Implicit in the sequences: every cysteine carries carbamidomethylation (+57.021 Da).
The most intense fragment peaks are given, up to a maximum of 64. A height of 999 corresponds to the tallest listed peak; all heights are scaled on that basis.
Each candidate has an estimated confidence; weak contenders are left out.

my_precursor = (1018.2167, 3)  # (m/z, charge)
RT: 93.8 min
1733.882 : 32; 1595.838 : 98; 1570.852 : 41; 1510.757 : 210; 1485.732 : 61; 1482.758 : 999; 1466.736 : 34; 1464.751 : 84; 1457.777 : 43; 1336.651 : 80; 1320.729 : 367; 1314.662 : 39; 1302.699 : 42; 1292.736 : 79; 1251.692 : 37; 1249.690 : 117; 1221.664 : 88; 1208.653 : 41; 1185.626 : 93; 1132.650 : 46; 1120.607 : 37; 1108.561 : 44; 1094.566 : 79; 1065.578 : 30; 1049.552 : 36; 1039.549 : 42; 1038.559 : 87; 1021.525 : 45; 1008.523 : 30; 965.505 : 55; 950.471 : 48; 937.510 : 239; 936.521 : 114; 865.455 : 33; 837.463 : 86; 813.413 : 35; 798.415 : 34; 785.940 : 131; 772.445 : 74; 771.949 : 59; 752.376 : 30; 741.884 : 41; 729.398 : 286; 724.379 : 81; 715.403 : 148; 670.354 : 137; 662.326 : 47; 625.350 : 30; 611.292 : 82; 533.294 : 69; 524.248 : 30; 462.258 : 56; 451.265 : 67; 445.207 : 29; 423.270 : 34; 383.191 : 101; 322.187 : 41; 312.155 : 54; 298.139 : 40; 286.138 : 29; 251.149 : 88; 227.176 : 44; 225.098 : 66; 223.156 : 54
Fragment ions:
mz,ion
462.258,y4
533.294,y5
670.354,y6
937.510,y9
1038.559,y10
1185.626,y11
1314.662,y12
1482.758,y14
741.884,y14^2+
1595.838,y15
798.415,y15^2+
1221.664,y23^2+
227.176,b2
451.265,b4
611.292,b5
724.379,b6
837.463,b7
936.521,b8
1065.578,b9
1249.690,b11
625.350,b11^2+
1320.729,b12
1457.777,b13
729.398,b13^2+
1570.852,b14
785.940,b14^2+
1021.525,y10-NH3
1464.751,y14-H2O
1302.699,b12-H2O
1049.552,b19-H2O^2+
1251.692,b23-H2O^2+
423.270,a4
1292.736,a12
223.156,HL-CO internal
225.098,SH internal
251.149,HL internal
298.139,PAE internal
322.187,AHL internal
445.207,PAEF internal
Peptide candidates:
  LLSHCLLVT(fo)LAAHLPAEFTPAVHASLDK	80%
  anything else	20%
Measured neutral mass: 3051.628 Da

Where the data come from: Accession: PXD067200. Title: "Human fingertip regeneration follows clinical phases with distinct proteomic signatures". The sample is from Homo sapiens. Sample details: material: wound fluid; clinical group: fingertip amputation wound; treatment: silicone finger cap. The peptides come from proteins digested with trypsin. Instrument: Q Exactive HF.